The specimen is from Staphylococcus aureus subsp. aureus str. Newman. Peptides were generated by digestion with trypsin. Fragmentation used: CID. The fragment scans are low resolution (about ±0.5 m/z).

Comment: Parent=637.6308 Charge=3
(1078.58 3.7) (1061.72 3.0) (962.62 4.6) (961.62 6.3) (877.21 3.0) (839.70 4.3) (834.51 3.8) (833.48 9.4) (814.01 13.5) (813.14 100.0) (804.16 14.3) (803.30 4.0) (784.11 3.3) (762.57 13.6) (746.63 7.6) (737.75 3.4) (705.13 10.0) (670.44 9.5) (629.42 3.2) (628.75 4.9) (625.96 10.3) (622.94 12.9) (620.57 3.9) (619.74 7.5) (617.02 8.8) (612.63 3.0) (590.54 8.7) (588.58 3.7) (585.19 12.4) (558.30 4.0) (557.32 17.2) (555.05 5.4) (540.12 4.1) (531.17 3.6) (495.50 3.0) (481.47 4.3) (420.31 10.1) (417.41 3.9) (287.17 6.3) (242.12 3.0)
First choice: [Carbamidomethyl]-TKTDNDAFGAYLHMGGR
Probability correct: 80%
Could also be: TK[Carbamidomethyl]TDNDAFGAYLHMGGR (5%)
These differ only in where the modification sits.
Source protein: Elongation factor Ts (tsf, A6QGF7)
Protein positions: 146-162
Measured neutral mass: 1909.871 Da
Peak annotations (best match): 420.31 (y4), 557.32 (y5), 670.44 (y6), 833.48 (y7), 417.41 (y7++), 961.62 (y9), 481.47 (y9++), 590.54 (y11++), 705.13 (y13++), 762.57 (y14++), 813.14 (y15++), 877.21 (y16++), 585.19 (y16+++), 287.17 (b2), 1078.58 (b10), 746.63 (b13++), 804.16 (y15-H2O++), 558.30 (y5 isotope), 834.51 (y7 isotope), 962.62 (y9 isotope)